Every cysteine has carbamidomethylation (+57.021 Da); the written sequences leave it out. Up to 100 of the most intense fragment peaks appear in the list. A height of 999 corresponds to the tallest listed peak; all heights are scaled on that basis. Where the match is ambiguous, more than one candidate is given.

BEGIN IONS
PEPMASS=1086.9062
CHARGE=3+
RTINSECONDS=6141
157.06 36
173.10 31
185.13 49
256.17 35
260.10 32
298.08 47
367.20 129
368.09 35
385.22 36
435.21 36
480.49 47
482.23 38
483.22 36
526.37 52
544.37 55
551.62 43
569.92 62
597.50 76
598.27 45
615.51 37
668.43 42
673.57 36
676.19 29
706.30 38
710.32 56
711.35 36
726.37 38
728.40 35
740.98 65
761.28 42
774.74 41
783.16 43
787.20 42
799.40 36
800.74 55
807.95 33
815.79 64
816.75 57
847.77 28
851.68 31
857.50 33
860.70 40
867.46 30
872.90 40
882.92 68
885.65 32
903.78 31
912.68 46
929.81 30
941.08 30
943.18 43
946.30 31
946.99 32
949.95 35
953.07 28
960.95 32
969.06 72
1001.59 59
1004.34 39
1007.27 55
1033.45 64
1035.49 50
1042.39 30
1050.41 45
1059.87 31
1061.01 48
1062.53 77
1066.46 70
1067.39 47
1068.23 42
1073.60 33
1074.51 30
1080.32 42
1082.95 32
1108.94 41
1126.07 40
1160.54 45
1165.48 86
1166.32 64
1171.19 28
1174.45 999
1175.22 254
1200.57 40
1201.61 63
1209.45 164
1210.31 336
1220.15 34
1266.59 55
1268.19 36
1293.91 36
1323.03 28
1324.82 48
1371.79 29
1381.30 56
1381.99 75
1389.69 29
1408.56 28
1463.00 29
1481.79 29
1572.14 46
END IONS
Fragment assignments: [(1174.45, "y22²⁺"), (1209.45, "y23²⁺ +A"), (1381.30, "y26²⁺ +DDL"), (185.13, "b2 +AL"), (298.08, "b3 +L"), (385.22, "b4 +S"), (728.40, "b7 +LDD"), (1066.46, "b11"), (367.20, "b4-H2O"), (1165.48, "y22-H2O²⁺ or y22-NH3²⁺"), (368.09, "b4-H2O 13C"), (1067.39, "b11 13C")]
Putative peptide: ALLSLDDLAPGQEYAAGPITVSRDELVAFAR
Conf.: 0.90
Close rivals: n/a
Chemical formula: C145H232N38O47 | Mass error: +1.1 ppm | Intensity explained: 29% | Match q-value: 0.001

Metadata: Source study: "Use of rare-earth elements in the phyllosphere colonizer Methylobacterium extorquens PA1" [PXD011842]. The sample material stems from Methylorubrum extorquens PA1. Sample details: strain: PA1; material: bacterial cells. The protein sample was treated with trypsin for digestion. Fragmentation: HCD; instrument: Orbitrap Fusion. Expect fragment mass errors of up to 0.5 m/z.